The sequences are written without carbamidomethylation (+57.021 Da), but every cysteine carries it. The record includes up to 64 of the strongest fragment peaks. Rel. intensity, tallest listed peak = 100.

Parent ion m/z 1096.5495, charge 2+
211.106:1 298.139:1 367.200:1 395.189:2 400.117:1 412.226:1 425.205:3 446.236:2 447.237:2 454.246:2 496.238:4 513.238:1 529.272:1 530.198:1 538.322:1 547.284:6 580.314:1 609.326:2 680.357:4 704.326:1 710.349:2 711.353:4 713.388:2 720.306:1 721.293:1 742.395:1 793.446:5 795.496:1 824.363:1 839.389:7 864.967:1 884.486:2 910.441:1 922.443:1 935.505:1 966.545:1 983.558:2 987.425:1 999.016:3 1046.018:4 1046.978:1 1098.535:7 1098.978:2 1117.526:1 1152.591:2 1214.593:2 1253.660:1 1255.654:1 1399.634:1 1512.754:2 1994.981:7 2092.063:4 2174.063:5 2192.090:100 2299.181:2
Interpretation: TPPEAIALCSSLLEYTPSSR
Chance of being right: 0.99
Modified residues: only the fixed ones
Theoretical neutral mass: 2191.0831 Da
Mass error: +0.6 ppm
Protein's organism: Mus musculus
Interpreted peaks: y4 (446.236) | y5 +T (547.284) | y6 +Y (710.349) | y7 +E (839.389) | y10 +SLL (1152.591) | y12 +CS (1399.634) | y13 +L (1512.754) | y19²⁺ (1046.018) | b4 (425.205) | b5 +A (496.238) | b6 +I (609.326) | b7 +A (680.357) | b8 +L (793.446) | y5-H2O (529.272) | p (2192.090) | int. PEA (298.139)

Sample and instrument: Taxonomy: Mus musculus. Sample conditions: material: sperm from caudal epididymis; time: 8 weeks old; multiplexed genotypes: Tmem232 knockout and wild type. Enzymatic digestion was performed using trypsin. The instrument used was timsTOF Pro. Charge deconvolution was applied to those fragments whose charge was readable.